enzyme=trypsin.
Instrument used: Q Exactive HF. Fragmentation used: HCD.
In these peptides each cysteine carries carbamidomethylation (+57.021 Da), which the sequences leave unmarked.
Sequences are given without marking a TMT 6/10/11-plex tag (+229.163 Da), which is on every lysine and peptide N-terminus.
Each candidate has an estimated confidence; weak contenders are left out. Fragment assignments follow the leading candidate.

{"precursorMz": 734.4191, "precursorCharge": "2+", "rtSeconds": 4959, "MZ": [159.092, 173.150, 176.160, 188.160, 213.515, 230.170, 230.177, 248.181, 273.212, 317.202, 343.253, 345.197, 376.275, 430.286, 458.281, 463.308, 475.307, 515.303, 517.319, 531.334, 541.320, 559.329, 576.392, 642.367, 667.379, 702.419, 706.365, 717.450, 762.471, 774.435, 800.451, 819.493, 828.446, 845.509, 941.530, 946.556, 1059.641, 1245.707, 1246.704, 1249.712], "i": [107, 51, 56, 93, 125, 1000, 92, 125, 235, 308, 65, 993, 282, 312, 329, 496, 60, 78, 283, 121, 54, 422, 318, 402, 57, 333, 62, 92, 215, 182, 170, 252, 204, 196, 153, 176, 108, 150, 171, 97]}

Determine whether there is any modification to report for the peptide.
Yes, as follows: oxidation on M4.

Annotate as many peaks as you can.
| m/z | ion |
|---|---|
| 376.275 | y1 |
| 463.308 | y2 |
| 576.392 | y3 |
| 762.471 | y4 |
| 345.197 | b1 |
| 458.281 | b2 |
| 559.329 | b3 |
| 706.365 | b4 |
| 845.509 | y5-CH4SO |
| 946.556 | y6-CH4SO |
| 1059.641 | y7-CH4SO |
| 541.320 | b3-H2O |
| 642.367 | b4-CH4SO |
| 828.446 | b5-CH4SO |
| 941.530 | b6-CH4SO |
| 317.202 | a1 |
| 430.286 | a2 |
| 531.334 | a3 |
| 702.419 | precursor-CH4SO++ |
| 159.092 | immonium W |
| 230.170 | cleaved tag |

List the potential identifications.
1) DITM[Oxidation]WLSK (confident, 99%)

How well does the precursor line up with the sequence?
That is an error of +1.9 ppm, since the calculated m/z is 734.4177.

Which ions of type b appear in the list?
b1, b2, b3 and b4.

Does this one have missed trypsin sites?
Missed cleavages: none.

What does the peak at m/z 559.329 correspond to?
Identity of m/z 559.329: b3 - the first 3 residues (DIT), charge 1+.